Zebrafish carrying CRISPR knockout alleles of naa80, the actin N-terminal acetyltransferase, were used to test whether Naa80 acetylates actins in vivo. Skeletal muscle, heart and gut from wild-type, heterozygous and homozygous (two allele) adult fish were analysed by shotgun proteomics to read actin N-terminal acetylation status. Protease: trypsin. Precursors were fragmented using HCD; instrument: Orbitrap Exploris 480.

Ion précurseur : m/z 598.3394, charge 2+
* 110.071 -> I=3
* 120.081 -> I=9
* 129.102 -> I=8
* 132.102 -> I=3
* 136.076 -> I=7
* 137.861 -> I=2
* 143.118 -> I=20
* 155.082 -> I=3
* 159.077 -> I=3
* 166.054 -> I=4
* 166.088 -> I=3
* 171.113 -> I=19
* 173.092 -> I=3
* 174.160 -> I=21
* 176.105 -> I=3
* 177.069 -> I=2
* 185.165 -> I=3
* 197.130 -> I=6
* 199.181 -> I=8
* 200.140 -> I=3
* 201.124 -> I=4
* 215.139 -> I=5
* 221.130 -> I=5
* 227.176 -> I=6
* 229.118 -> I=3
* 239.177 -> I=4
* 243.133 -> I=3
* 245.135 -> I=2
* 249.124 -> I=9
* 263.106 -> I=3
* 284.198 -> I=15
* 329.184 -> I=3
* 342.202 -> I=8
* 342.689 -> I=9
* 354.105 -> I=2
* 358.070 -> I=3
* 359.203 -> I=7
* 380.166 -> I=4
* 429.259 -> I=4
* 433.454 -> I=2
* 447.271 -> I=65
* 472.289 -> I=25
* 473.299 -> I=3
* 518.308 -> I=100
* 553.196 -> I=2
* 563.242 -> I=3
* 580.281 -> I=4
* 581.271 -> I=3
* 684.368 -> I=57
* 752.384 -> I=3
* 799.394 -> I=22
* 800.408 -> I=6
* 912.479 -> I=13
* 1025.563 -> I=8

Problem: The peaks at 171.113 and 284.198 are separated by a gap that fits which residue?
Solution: Taking the difference yields 113.085, in agreement with leucine or isoleucine (L/I), residue mass 113.084.

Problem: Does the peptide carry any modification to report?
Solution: The answer is no.

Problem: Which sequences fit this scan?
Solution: AVLLDPDLPSR
Conf.: 0.99

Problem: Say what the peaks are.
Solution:
| m/z | ion |
|---|---|
| 143.12 | a2 |
| 171.11 | b2 |
| 284.20 | b3 |
| 342.20 | internal LLD |
| 342.69 | y6++ |
| 359.20 | y3 |
| 472.29 | y4 |
| 684.37 | y6 |
| 799.39 | y7 |
| 912.48 | y8 |
| 1025.56 | y9 |

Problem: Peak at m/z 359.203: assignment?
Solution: The ion at m/z 359.203 is y3, corresponding to the last 3 residues (PSR), charge 1+.